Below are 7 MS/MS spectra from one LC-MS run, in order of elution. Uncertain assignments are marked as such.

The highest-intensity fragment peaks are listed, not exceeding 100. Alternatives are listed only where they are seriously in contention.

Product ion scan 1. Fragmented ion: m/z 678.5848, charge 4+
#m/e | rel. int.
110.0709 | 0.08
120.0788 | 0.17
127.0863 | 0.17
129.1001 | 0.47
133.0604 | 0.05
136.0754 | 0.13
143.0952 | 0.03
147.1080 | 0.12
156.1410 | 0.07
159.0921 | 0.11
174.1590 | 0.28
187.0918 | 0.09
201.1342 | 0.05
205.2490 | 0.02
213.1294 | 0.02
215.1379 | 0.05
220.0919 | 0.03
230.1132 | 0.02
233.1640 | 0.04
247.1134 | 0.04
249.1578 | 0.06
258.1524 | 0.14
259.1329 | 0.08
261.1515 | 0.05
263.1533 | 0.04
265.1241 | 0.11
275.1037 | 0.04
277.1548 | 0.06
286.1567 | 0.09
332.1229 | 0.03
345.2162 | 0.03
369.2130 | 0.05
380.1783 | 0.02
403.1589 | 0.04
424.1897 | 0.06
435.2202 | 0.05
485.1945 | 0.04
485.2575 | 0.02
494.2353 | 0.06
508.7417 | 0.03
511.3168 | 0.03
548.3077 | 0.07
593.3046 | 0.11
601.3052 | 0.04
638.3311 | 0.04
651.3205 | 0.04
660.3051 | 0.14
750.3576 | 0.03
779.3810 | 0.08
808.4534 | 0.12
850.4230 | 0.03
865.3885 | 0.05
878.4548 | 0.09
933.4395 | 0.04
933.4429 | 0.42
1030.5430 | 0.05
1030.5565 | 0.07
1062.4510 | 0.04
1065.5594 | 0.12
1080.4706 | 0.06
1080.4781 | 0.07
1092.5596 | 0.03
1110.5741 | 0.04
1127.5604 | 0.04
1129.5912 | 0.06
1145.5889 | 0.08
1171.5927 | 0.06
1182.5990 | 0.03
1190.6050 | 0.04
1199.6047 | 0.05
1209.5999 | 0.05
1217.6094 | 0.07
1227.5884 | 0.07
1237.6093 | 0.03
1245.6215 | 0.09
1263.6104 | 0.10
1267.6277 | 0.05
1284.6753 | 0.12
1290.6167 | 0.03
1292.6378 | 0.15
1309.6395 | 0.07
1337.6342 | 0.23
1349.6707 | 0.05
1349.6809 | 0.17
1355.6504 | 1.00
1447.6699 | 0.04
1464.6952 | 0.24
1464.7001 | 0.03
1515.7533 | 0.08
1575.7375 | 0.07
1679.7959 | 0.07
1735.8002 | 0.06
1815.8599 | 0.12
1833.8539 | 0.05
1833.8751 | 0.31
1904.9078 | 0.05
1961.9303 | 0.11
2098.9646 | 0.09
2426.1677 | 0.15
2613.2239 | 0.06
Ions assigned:
- imm H, 110.0709
- imm F, 120.0788
- imm W, 159.0921
- b2, 286.1567
- b8, 878.4548
- y9, 1030.5565
- y10, 1145.5889
- y12, 1349.6809
- y13-NH3, 1447.6699
- y13, 1464.7001
- y14-NH3, 1575.7375
- y15, 1679.7959
- y17-H2O, 1815.8599
- y17, 1833.8751
- y18, 1904.9078
- y19, 1961.9303
- y20, 2098.9646
- y23, 2426.1677
Proposed peptide: VWVDLHGAPGSQN(deam)GFDNSGLRDQIK
Confidence in the match: highly likely, 90%

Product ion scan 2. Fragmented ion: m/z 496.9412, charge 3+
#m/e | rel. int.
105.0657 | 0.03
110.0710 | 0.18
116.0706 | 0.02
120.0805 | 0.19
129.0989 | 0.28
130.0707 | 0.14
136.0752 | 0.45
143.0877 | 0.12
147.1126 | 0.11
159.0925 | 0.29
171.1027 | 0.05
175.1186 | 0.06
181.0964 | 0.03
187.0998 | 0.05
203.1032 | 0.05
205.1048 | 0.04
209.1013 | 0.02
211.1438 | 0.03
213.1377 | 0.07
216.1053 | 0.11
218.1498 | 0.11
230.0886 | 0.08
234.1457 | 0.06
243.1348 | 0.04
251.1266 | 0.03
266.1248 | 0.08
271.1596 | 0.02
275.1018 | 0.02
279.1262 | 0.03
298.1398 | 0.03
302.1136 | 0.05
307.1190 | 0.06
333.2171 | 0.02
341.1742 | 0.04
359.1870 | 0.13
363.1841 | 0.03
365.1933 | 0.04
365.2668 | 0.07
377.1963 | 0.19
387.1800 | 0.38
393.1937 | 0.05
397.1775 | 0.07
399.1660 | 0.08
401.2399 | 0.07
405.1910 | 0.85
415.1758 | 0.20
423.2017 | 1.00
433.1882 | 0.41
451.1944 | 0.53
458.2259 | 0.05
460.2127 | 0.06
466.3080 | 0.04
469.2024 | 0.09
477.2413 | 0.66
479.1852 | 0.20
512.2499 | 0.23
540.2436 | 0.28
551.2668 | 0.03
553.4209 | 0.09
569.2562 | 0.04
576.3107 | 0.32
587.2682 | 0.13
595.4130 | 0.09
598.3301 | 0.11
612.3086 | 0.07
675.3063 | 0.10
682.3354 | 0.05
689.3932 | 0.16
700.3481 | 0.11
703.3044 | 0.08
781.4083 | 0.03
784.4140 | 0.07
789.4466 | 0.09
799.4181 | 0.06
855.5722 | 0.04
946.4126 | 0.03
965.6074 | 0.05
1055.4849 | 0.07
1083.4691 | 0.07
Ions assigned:
- y1, 175.1186
- b4, 458.2259
- y5-NH3, 460.2127
- y5, 477.2413
- b5-H2O, 569.2562
- y6, 576.3107
- b5, 587.2682
- b6-H2O, 682.3354
- y7, 689.3932
- b6, 700.3481
- b7-H2O, 781.4083
- b7, 799.4181
Proposed peptide: SQIEEIVLVGGSTR isolated at M+1
Confidence in the match: almost certain, 99%

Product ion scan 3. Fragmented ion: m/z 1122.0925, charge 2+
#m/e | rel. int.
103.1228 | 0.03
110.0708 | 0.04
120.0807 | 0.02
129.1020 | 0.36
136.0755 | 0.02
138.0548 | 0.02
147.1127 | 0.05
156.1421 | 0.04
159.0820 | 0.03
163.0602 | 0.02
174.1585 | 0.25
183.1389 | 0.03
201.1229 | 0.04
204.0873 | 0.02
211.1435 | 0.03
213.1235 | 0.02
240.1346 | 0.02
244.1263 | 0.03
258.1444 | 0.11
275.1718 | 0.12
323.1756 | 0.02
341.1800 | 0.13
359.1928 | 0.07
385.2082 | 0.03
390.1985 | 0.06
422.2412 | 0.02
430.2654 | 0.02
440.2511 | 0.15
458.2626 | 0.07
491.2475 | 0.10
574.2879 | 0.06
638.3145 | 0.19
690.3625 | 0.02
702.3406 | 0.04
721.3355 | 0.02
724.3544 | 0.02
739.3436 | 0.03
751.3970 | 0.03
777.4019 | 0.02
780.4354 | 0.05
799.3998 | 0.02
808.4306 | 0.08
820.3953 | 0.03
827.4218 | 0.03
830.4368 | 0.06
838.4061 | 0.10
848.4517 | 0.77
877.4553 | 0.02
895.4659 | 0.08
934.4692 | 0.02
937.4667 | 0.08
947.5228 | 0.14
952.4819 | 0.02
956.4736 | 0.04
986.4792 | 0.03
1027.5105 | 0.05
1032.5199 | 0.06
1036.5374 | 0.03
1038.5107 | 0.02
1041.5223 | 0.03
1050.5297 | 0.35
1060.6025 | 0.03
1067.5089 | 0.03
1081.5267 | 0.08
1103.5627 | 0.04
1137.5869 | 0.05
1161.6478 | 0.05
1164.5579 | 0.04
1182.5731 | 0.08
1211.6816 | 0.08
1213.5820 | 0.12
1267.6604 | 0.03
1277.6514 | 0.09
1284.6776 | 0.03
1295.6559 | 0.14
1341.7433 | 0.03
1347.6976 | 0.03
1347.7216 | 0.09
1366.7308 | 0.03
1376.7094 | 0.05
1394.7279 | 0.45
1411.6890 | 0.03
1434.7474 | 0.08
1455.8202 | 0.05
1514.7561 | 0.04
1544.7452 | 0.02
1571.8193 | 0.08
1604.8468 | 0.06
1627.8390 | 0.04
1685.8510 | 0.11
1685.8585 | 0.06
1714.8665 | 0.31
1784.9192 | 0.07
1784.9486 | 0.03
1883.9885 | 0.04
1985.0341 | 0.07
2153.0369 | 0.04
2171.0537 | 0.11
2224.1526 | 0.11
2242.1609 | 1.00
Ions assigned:
- imm H, 110.0708
- imm F, 120.0807
- y1-H2O, 129.1020
- y1, 147.1127
- internal-VT, 201.1229
- internal-PI, 211.1435
- b3-H2O, 240.1346
- b3, 258.1444
- y2, 275.1718
- b4-H2O, 341.1800
- b4, 359.1928
- y3, 390.1985
- a5, 430.2654
- b5-H2O, 440.2511
- b5, 458.2626
- y4, 491.2475
- internal-PIFTD, 574.2879
- y5, 638.3145
- y6, 751.3970
- y14-H2O++, 777.4019
- a9, 780.4354
- b9, 808.4306
- y7-H2O, 830.4368
- y7, 848.4517
- b10-H2O, 877.4553
- b10, 895.4659
- b11-H2O, 934.4692
- y8, 947.5228
- b11, 952.4819
- y9, 1060.6025
- b12, 1081.5267
- y10, 1161.6478
- b13-H2O, 1164.5579
- b13, 1182.5731
- a14, 1267.6604
- b14-H2O, 1277.6514
- b14, 1295.6559
- y12, 1347.7216
- a15, 1366.7308
- b15-H2O, 1376.7094
- b15, 1394.7279
- y13, 1434.7474
- y14, 1571.8193
- y16, 1685.8510
- y17, 1784.9192
- y18, 1883.9885
- y19, 1985.0341
- precursor, 2242.1609
Proposed peptide: SAVTVVGGHSGETIVPIFTDQK isolated at M+1
Confidence in the match: almost certain, 99%

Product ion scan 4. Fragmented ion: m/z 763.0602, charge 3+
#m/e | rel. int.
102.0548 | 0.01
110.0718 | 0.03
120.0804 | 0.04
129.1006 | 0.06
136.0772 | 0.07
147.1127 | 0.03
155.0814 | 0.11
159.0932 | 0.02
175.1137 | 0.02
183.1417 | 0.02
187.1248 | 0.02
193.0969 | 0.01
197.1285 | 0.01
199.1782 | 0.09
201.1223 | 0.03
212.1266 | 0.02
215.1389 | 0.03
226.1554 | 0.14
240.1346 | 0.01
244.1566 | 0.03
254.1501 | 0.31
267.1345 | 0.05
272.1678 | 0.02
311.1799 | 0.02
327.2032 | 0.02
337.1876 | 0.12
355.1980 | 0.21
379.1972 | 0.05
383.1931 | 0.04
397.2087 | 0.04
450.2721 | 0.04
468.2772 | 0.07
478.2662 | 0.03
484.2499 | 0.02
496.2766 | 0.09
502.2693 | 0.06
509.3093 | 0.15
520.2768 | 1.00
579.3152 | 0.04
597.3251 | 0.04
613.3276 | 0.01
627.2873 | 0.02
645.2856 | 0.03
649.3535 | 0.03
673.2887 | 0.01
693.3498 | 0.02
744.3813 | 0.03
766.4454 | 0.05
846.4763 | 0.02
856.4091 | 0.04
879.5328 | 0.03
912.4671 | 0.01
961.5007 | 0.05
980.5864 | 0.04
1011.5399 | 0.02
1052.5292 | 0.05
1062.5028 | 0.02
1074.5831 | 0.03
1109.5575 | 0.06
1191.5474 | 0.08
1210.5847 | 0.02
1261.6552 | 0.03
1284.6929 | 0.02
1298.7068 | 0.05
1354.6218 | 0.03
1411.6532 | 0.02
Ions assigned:
- imm F, 120.0804
- a2, 129.1006
- imm Y, 136.0772
- y1, 147.1127
- y3-H2O, 379.1972
- y3, 397.2087
- b10++, 478.2662
- y4, 496.2766
- b11-NH3++, 520.2768
- y5-H2O, 579.3152
- y5, 597.3251
- y11-H2O, 1210.5847
Proposed peptide: GVSLTAARQATNQGANFTVYSK isolated at M+3
Confidence in the match: less likely, 30%
Could also be: GVSLTAARQATN(deam)QGANFTVYSK isolated at M+2 [less likely, 25%]; GVSLTAARQATNQGAN(deam)FTVYSK isolated at M+2 [less likely, 20%]; GVSLTAARQATNQ(deam)GANFTVYSK isolated at M+2 [less likely, 5%]

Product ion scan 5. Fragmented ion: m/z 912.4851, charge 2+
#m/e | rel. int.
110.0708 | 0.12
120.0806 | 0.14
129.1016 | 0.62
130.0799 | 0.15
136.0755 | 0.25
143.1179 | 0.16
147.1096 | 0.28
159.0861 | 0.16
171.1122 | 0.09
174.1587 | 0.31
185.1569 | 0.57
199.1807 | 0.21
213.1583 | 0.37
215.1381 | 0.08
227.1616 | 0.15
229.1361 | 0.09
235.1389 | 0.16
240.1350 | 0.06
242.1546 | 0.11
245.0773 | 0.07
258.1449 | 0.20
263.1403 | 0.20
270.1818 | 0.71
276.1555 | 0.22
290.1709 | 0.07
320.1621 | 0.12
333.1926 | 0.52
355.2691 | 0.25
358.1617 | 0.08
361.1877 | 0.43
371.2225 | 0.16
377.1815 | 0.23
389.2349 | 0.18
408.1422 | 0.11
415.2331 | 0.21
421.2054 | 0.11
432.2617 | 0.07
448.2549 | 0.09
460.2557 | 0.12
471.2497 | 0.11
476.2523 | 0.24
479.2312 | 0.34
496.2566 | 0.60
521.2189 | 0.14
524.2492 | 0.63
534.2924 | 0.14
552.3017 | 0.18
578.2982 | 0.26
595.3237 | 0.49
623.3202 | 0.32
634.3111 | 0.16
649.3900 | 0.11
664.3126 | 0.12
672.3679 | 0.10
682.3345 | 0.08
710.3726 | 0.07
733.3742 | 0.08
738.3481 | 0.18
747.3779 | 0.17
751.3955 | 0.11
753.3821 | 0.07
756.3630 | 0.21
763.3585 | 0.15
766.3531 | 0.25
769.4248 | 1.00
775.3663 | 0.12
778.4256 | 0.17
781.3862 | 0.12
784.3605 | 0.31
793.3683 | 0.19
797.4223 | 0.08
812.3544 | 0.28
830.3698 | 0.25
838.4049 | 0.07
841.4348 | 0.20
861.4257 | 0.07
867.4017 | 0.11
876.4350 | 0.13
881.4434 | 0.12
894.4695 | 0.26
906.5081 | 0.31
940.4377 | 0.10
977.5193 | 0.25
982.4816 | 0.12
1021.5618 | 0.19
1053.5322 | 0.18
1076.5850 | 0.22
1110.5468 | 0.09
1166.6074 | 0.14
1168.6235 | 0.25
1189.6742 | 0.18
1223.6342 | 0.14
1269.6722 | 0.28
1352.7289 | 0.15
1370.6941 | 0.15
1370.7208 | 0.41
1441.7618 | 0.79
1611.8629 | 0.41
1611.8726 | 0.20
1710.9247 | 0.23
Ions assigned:
- imm H, 110.0708
- y1-H2O, 129.1016
- imm Y, 136.0755
- a2, 199.1807
- y2, 333.1926
- b4, 471.2497
- b5, 634.3111
- y5, 672.3679
- b6, 747.3779
- y6, 769.4248
- y8, 977.5193
- y9, 1076.5850
- y10, 1189.6742
- y11, 1352.7289
Proposed peptide: ILDEYLVAHPPLEWK isolated at M+1
Confidence in the match: highly likely, 90%

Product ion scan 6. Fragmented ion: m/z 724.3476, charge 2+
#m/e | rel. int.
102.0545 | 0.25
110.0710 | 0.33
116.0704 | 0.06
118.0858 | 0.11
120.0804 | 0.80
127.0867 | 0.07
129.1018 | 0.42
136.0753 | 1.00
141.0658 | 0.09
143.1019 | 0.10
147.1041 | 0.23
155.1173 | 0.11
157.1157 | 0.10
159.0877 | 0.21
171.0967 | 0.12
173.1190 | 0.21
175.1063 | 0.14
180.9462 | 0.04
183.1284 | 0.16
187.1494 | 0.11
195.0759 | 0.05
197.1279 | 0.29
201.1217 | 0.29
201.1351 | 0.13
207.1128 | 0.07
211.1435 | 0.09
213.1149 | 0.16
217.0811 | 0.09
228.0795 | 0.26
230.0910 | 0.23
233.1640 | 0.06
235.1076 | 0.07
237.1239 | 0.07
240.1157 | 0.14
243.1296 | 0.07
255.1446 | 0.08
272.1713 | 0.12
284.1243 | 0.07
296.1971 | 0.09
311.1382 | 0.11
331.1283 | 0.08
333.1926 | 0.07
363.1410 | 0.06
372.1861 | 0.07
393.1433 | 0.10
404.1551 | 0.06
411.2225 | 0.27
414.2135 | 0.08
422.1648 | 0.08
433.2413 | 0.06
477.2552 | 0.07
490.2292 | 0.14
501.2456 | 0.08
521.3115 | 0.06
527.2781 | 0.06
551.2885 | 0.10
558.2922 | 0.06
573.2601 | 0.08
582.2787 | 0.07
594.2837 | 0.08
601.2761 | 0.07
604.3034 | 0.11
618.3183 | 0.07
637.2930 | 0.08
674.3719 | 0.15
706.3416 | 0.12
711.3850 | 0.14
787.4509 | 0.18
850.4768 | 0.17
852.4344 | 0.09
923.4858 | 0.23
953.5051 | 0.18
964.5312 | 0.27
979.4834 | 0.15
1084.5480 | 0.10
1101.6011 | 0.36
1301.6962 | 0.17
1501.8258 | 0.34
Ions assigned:
- y1, 118.0858
- imm F, 120.0804
- imm Y, 136.0753
- y2, 175.1063
- b2, 201.1217
- b4, 372.1861
- internal-SGNY, 422.1648
- internal-FLDN, 490.2292
- y6-NH3, 601.2761
- y6, 618.3183
Proposed peptide: LSGNYFFLDNTGV isolated at M+1
Confidence in the match: about even, 60%

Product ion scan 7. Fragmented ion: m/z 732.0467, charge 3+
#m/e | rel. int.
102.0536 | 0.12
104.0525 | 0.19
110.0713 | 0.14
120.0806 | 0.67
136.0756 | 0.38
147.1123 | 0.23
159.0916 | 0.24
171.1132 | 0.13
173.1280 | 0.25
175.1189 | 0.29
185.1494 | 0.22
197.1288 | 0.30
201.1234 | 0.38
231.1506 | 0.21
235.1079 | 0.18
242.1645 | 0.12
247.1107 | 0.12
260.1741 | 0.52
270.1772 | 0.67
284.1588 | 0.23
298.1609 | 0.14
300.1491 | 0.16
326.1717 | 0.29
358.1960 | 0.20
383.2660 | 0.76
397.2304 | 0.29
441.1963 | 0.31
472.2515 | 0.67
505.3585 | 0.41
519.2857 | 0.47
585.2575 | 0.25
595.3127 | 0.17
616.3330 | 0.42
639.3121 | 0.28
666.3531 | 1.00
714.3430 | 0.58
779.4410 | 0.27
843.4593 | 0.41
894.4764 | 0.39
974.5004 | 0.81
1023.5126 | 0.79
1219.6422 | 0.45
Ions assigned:
- imm E, 102.0536
- imm M, 104.0525
- imm F, 120.0806
- y1, 175.1189
- internal-PV, 197.1288
- a2, 201.1234
- internal-FS, 235.1079
- internal-PVE, 326.1717
- internal-PVED, 441.1963
- y5, 519.2857
- y6, 666.3531
- y7, 779.4410
- b7, 843.4593
- y8, 894.4764
- b8, 974.5004
- y9, 1023.5126
- y11, 1219.6422
Proposed peptide: DLEKPFLMPVEDIFSISGR isolated at M+1
Confidence in the match: highly likely, 90%

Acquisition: The sample was digested using trypsin.